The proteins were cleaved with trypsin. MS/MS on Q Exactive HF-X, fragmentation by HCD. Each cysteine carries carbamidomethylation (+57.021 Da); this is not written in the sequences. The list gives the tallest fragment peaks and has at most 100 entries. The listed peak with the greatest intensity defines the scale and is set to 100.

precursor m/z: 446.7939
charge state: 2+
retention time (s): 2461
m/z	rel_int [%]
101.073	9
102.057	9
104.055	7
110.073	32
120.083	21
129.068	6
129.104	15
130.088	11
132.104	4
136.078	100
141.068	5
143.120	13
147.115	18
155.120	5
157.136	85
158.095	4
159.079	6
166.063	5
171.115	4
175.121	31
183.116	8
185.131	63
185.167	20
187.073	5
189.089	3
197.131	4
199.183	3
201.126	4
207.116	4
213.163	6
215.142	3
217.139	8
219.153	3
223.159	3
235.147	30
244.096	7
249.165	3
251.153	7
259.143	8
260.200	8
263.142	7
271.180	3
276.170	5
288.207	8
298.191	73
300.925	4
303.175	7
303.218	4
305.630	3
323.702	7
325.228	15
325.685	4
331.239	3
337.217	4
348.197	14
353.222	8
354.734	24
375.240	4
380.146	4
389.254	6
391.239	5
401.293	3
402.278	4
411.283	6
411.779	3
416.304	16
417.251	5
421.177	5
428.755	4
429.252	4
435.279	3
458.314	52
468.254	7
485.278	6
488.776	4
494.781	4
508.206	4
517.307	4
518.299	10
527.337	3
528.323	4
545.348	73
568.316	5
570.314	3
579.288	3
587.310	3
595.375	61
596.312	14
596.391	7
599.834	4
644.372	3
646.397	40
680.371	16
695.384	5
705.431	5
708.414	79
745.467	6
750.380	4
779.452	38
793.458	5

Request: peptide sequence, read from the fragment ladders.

Converting the precursor at m/z 446.7939 (2+) to neutral mass gives 891.573 Da.

Reading from the C-terminal end, the y series starts at water plus a proton (19.018):
y1 175.121: +156.103 = R
y2 288.207: +113.086 = L/I
y3 401.293: +113.086 = L/I
y4 458.314: +57.021 = G
y5 595.375: +137.061 = H
Whole peptide (MH+) minus the last y ion: 297.21 = a gap, not read here

Take a proton (1.007) as the start and read the b series from the N-terminus:
b2 185.131: +184.124 = possibly A + L/I
b4 435.279: +250.148 = possibly H + L/I

Across the two ladders, b 185.131 to the complement of y 595.375: 113.08 = L/I

So far the sequence reads [gap 184.124]LHGLLR, with masses in place of the unread parts. Mass does not tell L from I, so L stands for either.

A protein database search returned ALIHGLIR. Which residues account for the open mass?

AL accounts for the 184.124 gap (calc. 184.121).
The whole peptide comes to 891.565 Da, against 891.573 measured.

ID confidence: 90%
Peak assignments:
m/z 110.07: imm H
m/z 157.14: a2
m/z 158.10: y1-NH3
m/z 175.12: y1
m/z 185.13: b2
m/z 271.18: y2-NH3
m/z 288.21: y2
m/z 298.19: y5++
m/z 354.73: y6++
m/z 401.29: y3
m/z 435.28: b4
m/z 458.31: y4
m/z 595.38: y5
Likely co-fragmented peptide: LAYVGITR (2+), giving y2 276.17, b3 348.20, y3 389.25, y5 545.35, y6 708.41, y7 779.45